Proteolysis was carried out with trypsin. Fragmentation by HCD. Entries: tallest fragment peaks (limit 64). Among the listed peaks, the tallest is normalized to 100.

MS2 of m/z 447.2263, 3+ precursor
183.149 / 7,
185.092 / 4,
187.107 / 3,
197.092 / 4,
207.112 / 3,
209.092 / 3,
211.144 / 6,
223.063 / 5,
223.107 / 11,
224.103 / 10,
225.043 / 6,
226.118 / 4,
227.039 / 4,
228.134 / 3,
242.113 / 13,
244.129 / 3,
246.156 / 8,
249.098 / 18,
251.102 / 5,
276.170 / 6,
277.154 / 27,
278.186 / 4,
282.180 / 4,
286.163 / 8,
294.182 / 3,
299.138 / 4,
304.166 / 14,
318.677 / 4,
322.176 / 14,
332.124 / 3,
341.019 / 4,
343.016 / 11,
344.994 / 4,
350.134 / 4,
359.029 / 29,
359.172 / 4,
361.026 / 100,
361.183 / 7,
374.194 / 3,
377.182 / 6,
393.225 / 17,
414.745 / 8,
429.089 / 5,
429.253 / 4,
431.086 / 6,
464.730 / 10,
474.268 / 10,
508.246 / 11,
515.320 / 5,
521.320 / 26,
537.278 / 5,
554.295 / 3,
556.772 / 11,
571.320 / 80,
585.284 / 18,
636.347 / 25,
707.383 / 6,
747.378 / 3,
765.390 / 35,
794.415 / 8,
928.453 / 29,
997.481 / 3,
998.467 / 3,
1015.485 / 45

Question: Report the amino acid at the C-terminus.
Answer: It is arginine (R).

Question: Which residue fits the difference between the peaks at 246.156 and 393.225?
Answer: The gap is 147.069, which matches phenylalanine (F), residue mass 147.068.

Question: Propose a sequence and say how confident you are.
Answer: GIGPSYEDKFAR 0.99

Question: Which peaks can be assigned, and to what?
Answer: 246.156 [y_2] | 393.225 [y_3] | 521.320 [y_4] | 636.347 [y_5] | 318.677 [y_5++] | 765.390 [y_6] | 928.453 [y_7] | 464.730 [y_7++] | 1015.485 [y_8] | 508.246 [y_8++] | 556.772 [y_9++] | 585.284 [y_10++] | 228.134 [b_3] | 747.378 [y_6-H2O] | 374.194 [y_6-H2O++] | 997.481 [y_8-H2O] | 998.467 [y_8-NH3] | 224.103 [GPS-H2O internal] | 242.113 [GPS internal]

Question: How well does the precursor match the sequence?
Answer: Using the theoretical m/z of 447.2262, one obtains an error of +0.2 ppm.

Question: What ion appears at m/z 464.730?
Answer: m/z 464.730 is labelled y_7++, which refers to the last 7 residues (YEDKFAR), charge 2+.

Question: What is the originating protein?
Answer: Adenylosuccinate synthetase (purA, Q8KAK6), residues 143 to 154.

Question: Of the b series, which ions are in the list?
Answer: b3.